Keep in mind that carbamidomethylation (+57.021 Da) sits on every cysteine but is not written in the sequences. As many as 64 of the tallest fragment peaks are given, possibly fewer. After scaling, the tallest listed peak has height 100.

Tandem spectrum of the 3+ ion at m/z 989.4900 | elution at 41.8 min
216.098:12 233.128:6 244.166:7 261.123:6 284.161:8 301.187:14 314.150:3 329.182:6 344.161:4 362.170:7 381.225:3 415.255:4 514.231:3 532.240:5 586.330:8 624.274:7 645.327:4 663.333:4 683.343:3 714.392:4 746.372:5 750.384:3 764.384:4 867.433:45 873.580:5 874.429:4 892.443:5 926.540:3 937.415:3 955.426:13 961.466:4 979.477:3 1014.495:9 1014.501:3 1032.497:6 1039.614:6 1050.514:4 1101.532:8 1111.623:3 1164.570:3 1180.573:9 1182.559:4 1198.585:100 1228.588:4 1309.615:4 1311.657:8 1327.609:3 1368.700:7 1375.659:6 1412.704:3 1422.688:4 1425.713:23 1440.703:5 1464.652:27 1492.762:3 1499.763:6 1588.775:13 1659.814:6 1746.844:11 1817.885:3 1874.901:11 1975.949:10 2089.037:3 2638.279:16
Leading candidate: GSAIPYTSTLTGASAYGGLPSFPSNSTHPK
Confidence: secure, 99%
Mods: none | Chemical formula: C132H200N34O44 | Calculated mass: 2965.4458 Da | Precursor mass error: +0.8 ppm | Bond coverage: 18 of 29 | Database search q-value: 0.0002 | Measured neutral mass: 2965.448 Da | Residues whose order the peaks leave open: G1-A3, P5-T9, G18-L19, P23-S24, N25-T27, P29-K30
Ions assigned: 216.098: b3 | 233.128: y4-17^2+ | 244.166: y2 | 261.123: int PY | 301.187: a4 | 329.182: b4 | 344.161: int PYT-18 | 362.170: int PYT | 381.225: y3 | 624.274: int PSNSTH | 663.333: int PYTSTL | 683.343: y6 | 867.433: y8 | 979.477: y20-18^2+ | 1014.501: y9 | 1101.532: y10 | 1180.573: y11-18 | 1198.585: y11 | 1368.700: y13 | 1425.713: y14 | 1588.775: y15 | 1659.814: y16 | 1746.844: y17 | 1817.885: y18 | 1874.901: y19 | 1975.949: y20 | 2089.037: y21 | 2638.279: y26

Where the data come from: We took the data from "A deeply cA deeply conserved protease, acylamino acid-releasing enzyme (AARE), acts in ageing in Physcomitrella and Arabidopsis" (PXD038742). Sample details: organism: Physcomitrella patens. The proteins were cleaved with trypsin. The peptides were measured on Q Exactive.